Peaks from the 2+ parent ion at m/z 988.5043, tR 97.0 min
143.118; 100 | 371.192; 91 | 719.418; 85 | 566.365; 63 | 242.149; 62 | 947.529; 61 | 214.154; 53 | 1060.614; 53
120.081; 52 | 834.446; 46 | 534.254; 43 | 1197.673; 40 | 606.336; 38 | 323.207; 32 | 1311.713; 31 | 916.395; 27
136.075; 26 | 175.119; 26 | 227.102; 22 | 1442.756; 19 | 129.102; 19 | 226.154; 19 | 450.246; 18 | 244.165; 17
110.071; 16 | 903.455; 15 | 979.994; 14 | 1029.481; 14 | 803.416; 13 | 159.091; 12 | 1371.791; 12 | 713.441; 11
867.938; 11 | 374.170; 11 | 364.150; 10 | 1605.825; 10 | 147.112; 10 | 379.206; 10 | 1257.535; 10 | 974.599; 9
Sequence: (cam)-IAEYMNHLIDIGVAGFR (confidence 0.85)
PTMs: carbamidomethylation on the N-terminus | Elemental formula: C89H138N24O25S | Mass error: -2.3 ppm | Bond coverage: 14 of 16 | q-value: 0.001 | Observed mass: 1974.994 Da
Assignments: y1 at 175.119 | y3 at 379.206 | y4 at 450.246 | y6 at 606.336 | y7 at 719.418 | y8 at 834.446 | y9 at 947.529 | y10 at 1060.614 | y11 at 1197.673 | y12 at 1311.713 | y13 at 1442.756 | y14 at 1605.825 | y14(2+) at 803.416 | y15(2+) at 867.938 | y16(2+) at 903.455 | b2 at 242.149 | b3 at 371.192 | b4 at 534.254 | b7 at 916.395 | b8 at 1029.481 | a1 at 143.118 | a2 at 214.154 | prec-NH3(2+) at 979.994 | internal AEY at 364.150 | Imm-H at 110.071 | Imm-F at 120.081 | Imm-Y at 136.075

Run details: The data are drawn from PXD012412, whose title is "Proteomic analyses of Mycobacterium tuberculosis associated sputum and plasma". The study's record names Mycobacterium tuberculosis and Homo sapiens. Sample details: extract: FASP tryptic digest. Protein digestion was performed with trypsin. The fragmentation method was HCD, and the measurements were made on Q Exactive.